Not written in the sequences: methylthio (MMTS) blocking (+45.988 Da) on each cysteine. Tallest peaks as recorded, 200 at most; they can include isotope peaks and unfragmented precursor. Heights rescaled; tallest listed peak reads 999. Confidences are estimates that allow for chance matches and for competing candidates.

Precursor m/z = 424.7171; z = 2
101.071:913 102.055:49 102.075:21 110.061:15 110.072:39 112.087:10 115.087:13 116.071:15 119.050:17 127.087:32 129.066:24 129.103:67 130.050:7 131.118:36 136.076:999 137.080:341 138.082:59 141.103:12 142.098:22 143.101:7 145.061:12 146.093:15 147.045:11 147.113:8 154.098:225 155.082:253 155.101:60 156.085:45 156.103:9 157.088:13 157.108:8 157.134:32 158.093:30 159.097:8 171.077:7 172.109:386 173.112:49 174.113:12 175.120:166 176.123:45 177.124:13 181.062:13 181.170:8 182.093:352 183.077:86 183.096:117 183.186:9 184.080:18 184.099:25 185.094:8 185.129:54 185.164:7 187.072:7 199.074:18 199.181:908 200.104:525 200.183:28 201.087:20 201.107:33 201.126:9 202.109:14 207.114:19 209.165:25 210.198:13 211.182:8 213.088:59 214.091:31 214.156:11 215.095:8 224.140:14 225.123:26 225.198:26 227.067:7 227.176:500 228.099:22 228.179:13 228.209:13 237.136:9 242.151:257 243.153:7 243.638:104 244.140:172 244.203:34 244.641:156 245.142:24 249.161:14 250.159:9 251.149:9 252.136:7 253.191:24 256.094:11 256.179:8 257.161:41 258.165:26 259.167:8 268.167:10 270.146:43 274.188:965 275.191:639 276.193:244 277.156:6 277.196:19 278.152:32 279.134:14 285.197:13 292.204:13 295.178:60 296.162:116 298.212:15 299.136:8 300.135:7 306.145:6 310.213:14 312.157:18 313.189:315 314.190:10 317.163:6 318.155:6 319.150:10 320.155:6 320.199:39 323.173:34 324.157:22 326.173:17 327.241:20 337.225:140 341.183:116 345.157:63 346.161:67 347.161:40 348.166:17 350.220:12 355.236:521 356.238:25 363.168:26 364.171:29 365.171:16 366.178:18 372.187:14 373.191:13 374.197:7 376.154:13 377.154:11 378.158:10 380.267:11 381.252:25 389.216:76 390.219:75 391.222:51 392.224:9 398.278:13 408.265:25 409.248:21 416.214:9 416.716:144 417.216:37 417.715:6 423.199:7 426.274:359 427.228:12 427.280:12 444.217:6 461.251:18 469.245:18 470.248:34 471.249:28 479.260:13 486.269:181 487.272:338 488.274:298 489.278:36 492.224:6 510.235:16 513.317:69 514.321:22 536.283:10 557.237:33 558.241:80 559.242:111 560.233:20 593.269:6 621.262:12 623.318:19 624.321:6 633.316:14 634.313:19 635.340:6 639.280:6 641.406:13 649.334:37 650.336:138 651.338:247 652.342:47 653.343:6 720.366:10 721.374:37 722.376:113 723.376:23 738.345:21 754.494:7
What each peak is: 175.120 is y1 | 274.188 is y2 | 389.216 is y3 | 486.269 is y4 | 243.638 is y4^2 | 649.334 is y5 | 720.366 is y6 | 200.104 is b2 | 363.168 is b3 | 157.108 is y1-H2O | 158.093 is y1-NH3 | 256.179 is y2-H2O | 257.161 is y2-NH3 | 372.187 is y3-NH3 | 469.245 is y4-NH3 | 182.093 is b2-H2O | 183.077 is b2-NH3 | 345.157 is b3-H2O | 557.237 is b5-H2O | 101.071 is a1 | 172.109 is a2 | 185.094 is int. PD-CO | 213.088 is int. PD | 312.157 is int. PDV | 376.154 is int. YPD | 112.087 is immonium R-NH3 | 136.076 is immonium Y | 102.075 is a1 13C | 159.097 is y1-NH3 13C | 173.112 is a2 13C | 174.113 is a2 13C2 | 176.123 is y1 13C | 183.096 is b2-H2O 13C | 184.080 is b2-NH3 13C | 184.099 is b2-H2O 13C2 | 201.107 is b2 13C
Top candidate: QAYPDVR
Match confidence: 0.95
Elemental formula: C37H57N11O12
Precursor mass error: +1.0 ppm
Intensity explained: 37%
Cleavages seen: 6 of 6
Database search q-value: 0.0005
Protein: Thioredoxin-3, mitochondrial (TRX3, P25372)
Protein's organism: Saccharomyces cerevisiae
Observed mass: 847.420 Da
Cleavage: one end was not made by the enzyme
Residues the ladder does not order: none

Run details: Organism(s): Saccharomyces cerevisiae. Recorded for this sample: material: mitochondria; method: Orbitrap Exploris 480, DDA positive mode. Proteins were subjected to digestion with trypsin.